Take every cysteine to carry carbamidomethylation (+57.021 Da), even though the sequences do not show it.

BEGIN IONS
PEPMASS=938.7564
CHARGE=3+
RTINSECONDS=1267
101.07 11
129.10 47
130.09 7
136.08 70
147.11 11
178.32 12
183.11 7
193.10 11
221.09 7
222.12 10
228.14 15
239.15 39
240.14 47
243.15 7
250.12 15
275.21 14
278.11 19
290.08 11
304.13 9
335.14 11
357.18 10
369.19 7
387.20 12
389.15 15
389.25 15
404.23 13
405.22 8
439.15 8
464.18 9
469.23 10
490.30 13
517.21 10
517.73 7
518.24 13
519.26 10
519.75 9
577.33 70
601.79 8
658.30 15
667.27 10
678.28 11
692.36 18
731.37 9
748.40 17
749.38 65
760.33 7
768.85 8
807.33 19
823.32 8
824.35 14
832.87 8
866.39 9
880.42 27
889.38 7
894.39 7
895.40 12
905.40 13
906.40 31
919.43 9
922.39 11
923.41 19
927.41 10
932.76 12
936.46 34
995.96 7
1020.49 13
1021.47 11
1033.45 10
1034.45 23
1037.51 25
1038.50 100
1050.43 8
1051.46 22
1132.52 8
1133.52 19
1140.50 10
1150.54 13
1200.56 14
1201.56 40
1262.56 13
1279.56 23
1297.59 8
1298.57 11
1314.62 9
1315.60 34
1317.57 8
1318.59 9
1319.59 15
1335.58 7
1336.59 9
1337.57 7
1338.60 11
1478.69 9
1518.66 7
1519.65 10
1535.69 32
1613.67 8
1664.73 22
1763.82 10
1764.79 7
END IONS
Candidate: QKFMCEVQVEGYNYTGMGN(+0.98)STNKK
Confidence in the match: 95%
Molecular formula: C119H184N32O41S3 | Calculated mass: 2813.2459 Da | Error: +0.5 ppm | Explained intensity: 79% | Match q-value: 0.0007 | Protein match: ATP-dependent RNA helicase A (DHX9, Q08211) | Neutral mass: 2813.247 Da
Peaks accounted for:
m/z 101.07: a1
m/z 129.10: y1-H2O
m/z 130.09: y1-NH3
m/z 136.08: Imm-Y
m/z 147.11: y1
m/z 193.10: int(GY-CO)
m/z 221.09: int(GY)
m/z 228.14: int(VQ)
m/z 239.15: b2-H2O
m/z 240.14: b2-NH3
m/z 243.15: int(NK)
m/z 250.12: int(YN-CO)
m/z 275.21: y2
m/z 278.11: int(YN)
m/z 290.08: int(CE)
m/z 335.14: int(GYN)
m/z 357.18: int(EVQ)
m/z 387.20: b3-NH3
m/z 389.15: int(CEV)
m/z 389.25: y3
m/z 404.23: b3
m/z 439.15: int(FMC)
m/z 464.18: int(EGYN)
m/z 469.23: y9 2+
m/z 490.30: y4
m/z 517.21: int(CEVQ)
m/z 517.73: b8-NH3 2+
m/z 518.24: b4-NH3
m/z 519.75: y10 2+
m/z 577.33: y5
m/z 658.30: y12 2+
m/z 678.28: b5-NH3
m/z 692.36: y6
m/z 731.37: y7-H2O
m/z 749.38: y7
m/z 807.33: b6-NH3
m/z 824.35: b6
m/z 832.87: y15 2+
m/z 880.42: y8
m/z 905.40: b7-H2O
m/z 906.40: b7-NH3
m/z 919.43: y9-H2O
m/z 923.41: b7
m/z 932.76: parent-H2O 3+
m/z 995.96: y18 2+
m/z 1020.49: y10-H2O
m/z 1021.47: y10-NH3
m/z 1033.45: b17 2+
m/z 1034.45: b8-NH3
m/z 1038.50: y10
m/z 1051.46: b8
m/z 1132.52: b9-H2O
m/z 1133.52: b9-NH3
m/z 1140.50: y20 2+
m/z 1150.54: b9
m/z 1201.56: y11
m/z 1262.56: b10-NH3
m/z 1297.59: y12-H2O
m/z 1298.57: y12-NH3
m/z 1315.60: y12
m/z 1318.59: b11-H2O
m/z 1319.59: b11-NH3
m/z 1336.59: b11
m/z 1478.69: y13
m/z 1518.66: y14-NH3
m/z 1535.69: y14
m/z 1664.73: y15
m/z 1763.82: y16

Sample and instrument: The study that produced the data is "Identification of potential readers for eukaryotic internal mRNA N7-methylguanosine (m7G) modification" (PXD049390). The biological material was derived from Homo sapiens. Sample details: strain: HepG2; material: cell lysate; extract: biotinylated RNA probe streptavidin pull-down; fraction: gel band 02. Proteins were digested with trypsin. Recorded on Orbitrap Fusion Lumos.